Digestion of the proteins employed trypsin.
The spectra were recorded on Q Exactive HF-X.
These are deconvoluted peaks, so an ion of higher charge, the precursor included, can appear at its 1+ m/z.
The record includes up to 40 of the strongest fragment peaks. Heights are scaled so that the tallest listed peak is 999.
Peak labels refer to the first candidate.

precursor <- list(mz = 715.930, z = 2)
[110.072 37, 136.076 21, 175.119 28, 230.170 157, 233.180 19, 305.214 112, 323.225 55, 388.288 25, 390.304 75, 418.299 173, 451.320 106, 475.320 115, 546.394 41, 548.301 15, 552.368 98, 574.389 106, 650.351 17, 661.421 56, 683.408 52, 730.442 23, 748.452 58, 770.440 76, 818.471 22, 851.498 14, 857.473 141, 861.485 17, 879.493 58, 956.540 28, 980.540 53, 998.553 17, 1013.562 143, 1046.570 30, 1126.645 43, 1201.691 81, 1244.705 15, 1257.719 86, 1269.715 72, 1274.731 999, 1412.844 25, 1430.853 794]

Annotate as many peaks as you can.
451.320 y1 +K[TMTpro]
552.368 y2 +T
683.408 y3 +M
770.440 y4 +S
857.473 y5 +S
956.540 y6 +V
1013.562 y7 +G
418.299 b1 +[TMTpro]-L
475.320 b2 +G
574.389 b3 +V
661.421 b4 +S
748.452 b5 +S
879.493 b6 +M
980.540 b7 +T
730.442 b5-H2O
861.485 b6-H2O
390.304 a1
546.394 a3
851.498 a6
1430.853 parent
305.214 tag ion

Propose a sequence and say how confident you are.
[TMTpro]-LGVSSMTK[TMTpro]
Match confidence: 99%
Close rivals: nothing close

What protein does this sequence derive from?
Titin (TTN, A0A9F5I8Y1), residues 25673 to 25680.

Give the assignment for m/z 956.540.
The m/z 956.540 peak is y6, meaning the last 6 residues (VSSMTK), charge 1+.